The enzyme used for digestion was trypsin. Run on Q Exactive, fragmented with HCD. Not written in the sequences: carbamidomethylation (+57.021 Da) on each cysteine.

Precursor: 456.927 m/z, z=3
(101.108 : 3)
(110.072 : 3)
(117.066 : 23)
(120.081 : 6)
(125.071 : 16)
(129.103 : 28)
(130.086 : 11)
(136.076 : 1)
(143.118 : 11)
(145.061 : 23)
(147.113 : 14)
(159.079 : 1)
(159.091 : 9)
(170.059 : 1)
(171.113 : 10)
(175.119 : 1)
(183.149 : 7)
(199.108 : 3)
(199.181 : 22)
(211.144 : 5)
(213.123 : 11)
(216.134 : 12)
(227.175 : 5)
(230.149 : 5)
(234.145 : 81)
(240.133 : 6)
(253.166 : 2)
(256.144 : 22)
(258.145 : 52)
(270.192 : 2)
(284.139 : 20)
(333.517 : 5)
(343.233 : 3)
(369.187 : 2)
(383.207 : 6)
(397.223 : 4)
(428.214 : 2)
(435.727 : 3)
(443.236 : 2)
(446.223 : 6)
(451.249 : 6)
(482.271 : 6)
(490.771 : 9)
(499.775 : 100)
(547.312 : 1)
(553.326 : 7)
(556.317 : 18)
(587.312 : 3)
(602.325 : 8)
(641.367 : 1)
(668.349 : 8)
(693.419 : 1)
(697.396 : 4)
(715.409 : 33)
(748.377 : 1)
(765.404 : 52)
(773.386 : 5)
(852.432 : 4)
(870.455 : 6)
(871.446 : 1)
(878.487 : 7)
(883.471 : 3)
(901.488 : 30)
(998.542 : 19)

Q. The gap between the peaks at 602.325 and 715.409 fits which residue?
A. The step is 113.084; leucine or isoleucine (L/I) has residue mass 113.084 and matches it.

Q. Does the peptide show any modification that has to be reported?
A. No modifications to list.

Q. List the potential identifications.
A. {"SGLLPWLRPDSK": "high"}

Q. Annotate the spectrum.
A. [(147.11, "y1"), (234.15, "y2"), (446.22, "y4"), (602.33, "y5"), (715.41, "y6"), (901.49, "y7"), (451.25, "y7^2"), (998.54, "y8"), (499.78, "y8^2"), (556.32, "y9^2"), (641.37, "y11^2"), (145.06, "b2"), (258.15, "b3"), (129.10, "y1-18"), (130.09, "y1-17"), (216.13, "y2-18"), (428.21, "y4-18"), (697.40, "y6-18"), (883.47, "y7-18"), (490.77, "y8-18^2"), (547.31, "y9-18^2"), (240.13, "b3-18"), (117.07, "a2"), (230.15, "a3"), (143.12, "internal GL-28"), (171.11, "internal GL"), (183.15, "internal LP-28"), (199.18, "internal LL-28"), (211.14, "internal LP"), (227.18, "internal LL"), (256.14, "internal PW-28"), (270.19, "internal LR"), (284.14, "internal PW"), (369.19, "internal RPD"), (397.22, "internal LPW"), (482.27, "internal LRPD"), (553.33, "internal PWLR"), (765.40, "internal PWLRPD"), (101.11, "imm(K)"), (159.09, "imm(W)")]

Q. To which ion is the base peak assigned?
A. For m/z 499.775, the assignment is y8^2: the last 8 residues (PWLRPDSK), charge 2+.

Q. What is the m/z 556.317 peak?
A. That peak, m/z 556.317, is y9^2: the last 9 residues (LPWLRPDSK), charge 2+.

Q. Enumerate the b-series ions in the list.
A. b2 and b3.